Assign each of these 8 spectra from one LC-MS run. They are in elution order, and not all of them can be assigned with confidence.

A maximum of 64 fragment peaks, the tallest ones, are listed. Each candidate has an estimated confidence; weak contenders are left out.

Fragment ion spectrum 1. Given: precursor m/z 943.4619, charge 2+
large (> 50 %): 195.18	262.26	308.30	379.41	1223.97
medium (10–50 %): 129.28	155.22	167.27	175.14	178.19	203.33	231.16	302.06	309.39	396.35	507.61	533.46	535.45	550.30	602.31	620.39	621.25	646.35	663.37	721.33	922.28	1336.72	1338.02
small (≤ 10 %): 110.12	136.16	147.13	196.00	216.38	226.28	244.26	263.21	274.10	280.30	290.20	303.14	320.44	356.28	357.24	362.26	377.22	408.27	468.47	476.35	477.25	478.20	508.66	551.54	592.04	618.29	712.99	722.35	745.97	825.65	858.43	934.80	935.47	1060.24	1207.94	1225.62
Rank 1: GHLAK[Carbamyl]IYAMHWGTDSR (90%)
Calculated mass: 1884.9053 Da
Peaks accounted for: 110.12: imm. H, 136.16: imm. Y, 167.27: a(2), 175.14: y(1), 178.19: b(2)-NH3, 195.18: b(2), 244.26: y(2)-H2O, 262.26: y(2), 280.30: a(3), 290.20: b(3)-H2O, 308.30: b(3), 377.22: y(3), 379.41: b(4), 478.20: y(4), 533.46: b(5)-NH3, 535.45: y(5), 550.30: b(5), 646.35: b(6)-NH3, 663.37: b(6), 721.33: y(6), 722.35: y(6) isotope, 858.43: y(7), 934.80: precursor-H2O²⁺, 1223.97: y(10), 1336.72: y(11)

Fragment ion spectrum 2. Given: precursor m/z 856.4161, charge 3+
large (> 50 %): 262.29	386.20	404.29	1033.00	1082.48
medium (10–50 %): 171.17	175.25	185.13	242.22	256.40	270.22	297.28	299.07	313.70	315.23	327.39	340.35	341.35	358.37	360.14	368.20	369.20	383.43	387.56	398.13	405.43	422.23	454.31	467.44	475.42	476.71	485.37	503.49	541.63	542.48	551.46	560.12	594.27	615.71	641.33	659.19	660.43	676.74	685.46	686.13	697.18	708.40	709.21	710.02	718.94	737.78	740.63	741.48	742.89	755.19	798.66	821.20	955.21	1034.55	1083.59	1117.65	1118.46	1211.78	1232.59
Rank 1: SGSTAVGVLISPQ[Deamidated]HTYFINC[Carbamidomethyl]GDSR (90%); else SGSTAVGVLISPQHTYFINC[Carbamidomethyl]GDSR via the M+1 peak (5%)
A deamidated peptide is hard to tell from a heavier isotope of the unmodified one.
Calculated mass: 2566.2122 Da
Species: Mus musculus
Peaks accounted for (best match): 175.25: y(1), 262.29: y(2), 315.23: b(4)-H2O, 386.20: b(5)-H2O, 404.29: b(5), 405.43: b(5) isotope, 485.37: b(6)-H2O, 503.49: b(6), 594.27: y(5), 641.33: b(8)-H2O, 685.46: y(11)²⁺, 708.40: y(6), 718.94: b(15)²⁺, 798.66: y(13)²⁺, 955.21: y(16)²⁺, 1033.00: y(18)²⁺, 1082.48: y(19)²⁺, 1232.59: y(10)

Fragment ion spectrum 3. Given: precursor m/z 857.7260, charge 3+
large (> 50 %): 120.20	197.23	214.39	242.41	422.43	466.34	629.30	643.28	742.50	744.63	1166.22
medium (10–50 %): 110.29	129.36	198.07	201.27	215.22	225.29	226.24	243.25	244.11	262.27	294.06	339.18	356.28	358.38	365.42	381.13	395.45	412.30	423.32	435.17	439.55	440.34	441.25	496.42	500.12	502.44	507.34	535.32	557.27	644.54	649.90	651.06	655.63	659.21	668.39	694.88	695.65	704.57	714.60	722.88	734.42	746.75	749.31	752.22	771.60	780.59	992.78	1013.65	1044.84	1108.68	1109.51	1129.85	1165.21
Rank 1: unknown

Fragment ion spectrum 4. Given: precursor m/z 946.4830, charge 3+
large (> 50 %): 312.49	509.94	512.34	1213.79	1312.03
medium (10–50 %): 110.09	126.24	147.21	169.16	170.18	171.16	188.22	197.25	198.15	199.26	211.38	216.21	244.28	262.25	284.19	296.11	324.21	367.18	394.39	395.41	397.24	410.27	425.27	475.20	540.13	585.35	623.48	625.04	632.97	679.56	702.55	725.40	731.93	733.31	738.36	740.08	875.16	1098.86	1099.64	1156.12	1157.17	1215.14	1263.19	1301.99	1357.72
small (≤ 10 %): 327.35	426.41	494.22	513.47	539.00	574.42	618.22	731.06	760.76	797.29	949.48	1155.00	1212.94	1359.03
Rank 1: QSPVDIDTATAQHDPALQPLLISYDK via the M+1 peak (65%); else QSPVDIDTATAQ[Deamidated]HDPALQPLLISYDK (10%)
Peaks accounted for (best match): 110.09: imm. H, 147.21: y(1), 188.22: a(2), 198.15: b(2)-H2O, 216.21: b(2), 244.28: y(2)-H2O, 262.25: y(2), 425.27: y(3), 512.34: y(4), 513.47: y(4) isotope, 539.00: y(9)²⁺, 679.56: y(12)²⁺, 733.31: y(20)³⁺, 738.36: b(7)-NH3 or y(6), 1099.64: b(11), 1357.72: y(12)

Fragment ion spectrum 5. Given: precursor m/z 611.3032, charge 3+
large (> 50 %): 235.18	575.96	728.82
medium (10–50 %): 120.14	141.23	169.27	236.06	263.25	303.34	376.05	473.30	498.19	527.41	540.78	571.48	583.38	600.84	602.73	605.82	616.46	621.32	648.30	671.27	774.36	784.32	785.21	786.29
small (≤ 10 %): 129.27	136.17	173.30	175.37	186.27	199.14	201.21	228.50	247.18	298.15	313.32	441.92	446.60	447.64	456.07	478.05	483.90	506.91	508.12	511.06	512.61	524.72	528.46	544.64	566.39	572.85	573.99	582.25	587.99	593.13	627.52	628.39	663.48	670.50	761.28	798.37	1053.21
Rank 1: DFIDSLGLLHEQN[Deamidated]MAK (25%); else DFIDSLGLLHEQ[Deamidated]NMAK (15%)
Positional isomers that this scan does not fully resolve.
Peaks accounted for (best match): 120.14: imm. F, 175.37: y(3)²⁺, 201.21: y(2)-NH3, 235.18: a(2), 263.25: b(2), 376.05: b(3), 571.48: y(10)²⁺, 671.27: y(12)²⁺, 728.82: y(13)²⁺, 785.21: y(14)²⁺

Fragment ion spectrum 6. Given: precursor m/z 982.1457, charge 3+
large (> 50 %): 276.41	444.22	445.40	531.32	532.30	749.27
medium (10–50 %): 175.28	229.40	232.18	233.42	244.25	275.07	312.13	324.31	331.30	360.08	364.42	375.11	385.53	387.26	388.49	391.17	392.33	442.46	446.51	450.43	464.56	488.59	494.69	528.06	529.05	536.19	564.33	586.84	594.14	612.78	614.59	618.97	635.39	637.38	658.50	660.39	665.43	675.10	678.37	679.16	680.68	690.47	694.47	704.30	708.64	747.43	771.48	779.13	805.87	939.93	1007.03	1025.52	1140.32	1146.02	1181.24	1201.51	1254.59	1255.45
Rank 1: QPAAVHALIDETQNC[Carbamidomethyl]DDIAMNFLVTR via the M+2 peak (90%)
Calculated mass: 2941.4062 Da
Species: Mus musculus
Peaks accounted for: 175.28: y(1), 276.41: y(2), 450.43: b(5)-NH3, 488.59: y(4), 635.39: y(5), 679.16: b(13)-H2O²⁺, 749.27: y(6), 939.93: b(17)²⁺

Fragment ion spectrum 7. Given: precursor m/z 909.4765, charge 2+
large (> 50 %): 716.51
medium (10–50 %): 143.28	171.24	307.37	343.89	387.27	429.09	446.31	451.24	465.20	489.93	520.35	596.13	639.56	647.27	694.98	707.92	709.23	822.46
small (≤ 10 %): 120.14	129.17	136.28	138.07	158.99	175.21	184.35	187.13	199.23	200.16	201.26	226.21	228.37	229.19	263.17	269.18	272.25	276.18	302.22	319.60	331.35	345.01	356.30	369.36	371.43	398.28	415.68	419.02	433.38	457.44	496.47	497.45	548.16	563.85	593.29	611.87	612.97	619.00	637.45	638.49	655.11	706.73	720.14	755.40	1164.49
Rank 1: VATDPK[Carbamyl]EVLLLMSAC[Carbamidomethyl]K (90%)
Calculated mass: 1816.9427 Da
Species: Mus musculus
Peaks accounted for: 129.17: y(1)-H2O, 143.28: a(2), 171.24: b(2), 272.25: b(3), 307.37: y(2), 369.36: b(4)-H2O, 387.27: b(4), 465.20: y(4), 596.13: y(5), 637.45: b(6)-H2O, 709.23: y(6), 716.51: y(12)²⁺, 822.46: y(7)

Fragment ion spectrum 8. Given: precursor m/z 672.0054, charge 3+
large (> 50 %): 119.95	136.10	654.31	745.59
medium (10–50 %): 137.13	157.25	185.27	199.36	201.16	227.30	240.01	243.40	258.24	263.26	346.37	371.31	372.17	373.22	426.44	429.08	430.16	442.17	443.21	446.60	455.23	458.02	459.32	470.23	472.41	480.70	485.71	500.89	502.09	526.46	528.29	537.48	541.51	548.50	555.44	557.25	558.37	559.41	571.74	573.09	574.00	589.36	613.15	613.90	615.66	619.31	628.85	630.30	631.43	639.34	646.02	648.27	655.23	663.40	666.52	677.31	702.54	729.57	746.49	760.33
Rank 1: ALEQFLQEYFDGNLK[Carbamyl]R (90%)
Calculated mass: 2012.9956 Da
Species: Mus musculus
Peaks accounted for: 119.95: imm. F, 136.10: imm. Y, 157.25: a(2) or y(1)-H2O, 185.27: b(2), 346.37: y(2), 442.17: b(4), 459.32: y(3), 528.29: y(8)²⁺, 555.44: y(4)-H2O, 589.36: b(5), 630.30: y(5), 702.54: b(6), 745.59: y(6), 746.49: y(6) isotope

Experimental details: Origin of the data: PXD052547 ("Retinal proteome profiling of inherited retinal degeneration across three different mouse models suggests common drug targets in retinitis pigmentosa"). Species sampled: Mus musculus. The study profiles the retinal proteome of three inherited retinal degeneration mouse models (rd10, RhoP23H/WT and Rpe65 knockout) against age- and sex-matched wild-type mice to find shared disease pathways and drug targets in retinitis pigmentosa. Cohorts were raised at two institutions and measured in three facilities with data-dependent or data-independent acquisition. The runs here are P23H heterozygous retinas from one data-dependent acquisition cohort. Experimental condition: material: retina; genotype: RhoP23H/WT heterozygous; health: retinitis pigmentosa model (autosomal dominant). enzyme=trypsin. MS/MS on Orbitrap Fusion Lumos, fragmentation by HCD. Fragment tolerance: 0.5 m/z.